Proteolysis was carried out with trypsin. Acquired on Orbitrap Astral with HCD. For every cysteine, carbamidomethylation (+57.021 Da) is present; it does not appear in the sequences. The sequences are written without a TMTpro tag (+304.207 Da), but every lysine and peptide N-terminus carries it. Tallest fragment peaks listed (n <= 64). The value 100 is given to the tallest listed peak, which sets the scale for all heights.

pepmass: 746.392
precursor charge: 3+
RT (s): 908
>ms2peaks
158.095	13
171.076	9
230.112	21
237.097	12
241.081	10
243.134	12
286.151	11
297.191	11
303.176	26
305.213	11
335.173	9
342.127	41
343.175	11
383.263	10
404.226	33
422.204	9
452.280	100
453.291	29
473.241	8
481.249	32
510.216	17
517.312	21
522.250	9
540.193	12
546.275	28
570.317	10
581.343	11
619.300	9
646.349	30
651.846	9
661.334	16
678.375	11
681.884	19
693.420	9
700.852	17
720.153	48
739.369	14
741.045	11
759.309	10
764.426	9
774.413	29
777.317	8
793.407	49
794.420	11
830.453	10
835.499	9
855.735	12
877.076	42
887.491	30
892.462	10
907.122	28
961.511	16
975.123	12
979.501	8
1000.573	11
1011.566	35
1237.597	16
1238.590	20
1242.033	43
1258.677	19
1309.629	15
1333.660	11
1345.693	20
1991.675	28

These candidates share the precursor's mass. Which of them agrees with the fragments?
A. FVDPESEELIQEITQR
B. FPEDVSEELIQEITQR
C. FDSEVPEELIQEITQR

The answer is B, FPEDVSEELIQEITQR. Matched b and y fragment ions: 13 for A, 15 for B and 12 for C.

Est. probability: 99%
Annotated peaks: 158.095 is y1-NH3, 286.151 is y2-NH3, 303.176 is y2, 305.213 is whole tag, 342.127 is internal PED, 404.226 is y3, 452.280 is b1, 517.312 is y4, 646.349 is y5, 678.375 is b3, 774.413 is y6, 793.407 is b4, 887.491 is y7, 892.462 is b5, 979.501 is b6, 1000.573 is y8, 1237.597 is b8, 1238.590 is b8+i, 1258.677 is y10, 1345.693 is y11